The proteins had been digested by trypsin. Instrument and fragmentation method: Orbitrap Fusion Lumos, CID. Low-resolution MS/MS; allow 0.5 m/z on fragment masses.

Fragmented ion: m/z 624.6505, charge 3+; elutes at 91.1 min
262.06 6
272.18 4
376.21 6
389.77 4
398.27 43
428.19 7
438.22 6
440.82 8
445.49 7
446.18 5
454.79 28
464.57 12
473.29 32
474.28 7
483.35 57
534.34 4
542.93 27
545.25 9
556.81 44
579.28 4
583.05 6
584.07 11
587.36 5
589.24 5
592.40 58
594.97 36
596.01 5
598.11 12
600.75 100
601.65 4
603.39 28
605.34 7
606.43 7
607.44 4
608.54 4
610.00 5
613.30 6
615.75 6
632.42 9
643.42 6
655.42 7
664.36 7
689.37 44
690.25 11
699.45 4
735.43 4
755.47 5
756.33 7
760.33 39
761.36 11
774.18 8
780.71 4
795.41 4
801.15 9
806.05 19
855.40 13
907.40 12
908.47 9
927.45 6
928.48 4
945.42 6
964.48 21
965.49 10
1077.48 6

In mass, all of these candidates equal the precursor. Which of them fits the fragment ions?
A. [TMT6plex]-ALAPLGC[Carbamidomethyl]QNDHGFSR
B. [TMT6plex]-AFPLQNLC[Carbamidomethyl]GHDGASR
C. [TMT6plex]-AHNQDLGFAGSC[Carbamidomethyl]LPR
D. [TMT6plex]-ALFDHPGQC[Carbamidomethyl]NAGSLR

C, i.e. [TMT6plex]-AHNQDLGFAGSC[Carbamidomethyl]LPR. b and y ions that find a matching peak: 4 for A, 7 for B, 18 for C and 0 for D.

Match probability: 99%
Labelled peaks:
ion	m/z
b9++	592.40
b7++	483.35
y6	689.37
b8++	556.81
b5++	398.27
y7	760.33
y9	964.48
y8	907.40
y6 isotope	690.25
y7 isotope	761.36
b13++	801.15
y4	545.25
y5	632.42
b11++	664.36
y10	1077.48
b2	438.22
b3-H2O	534.34
b5	795.41
y2	272.18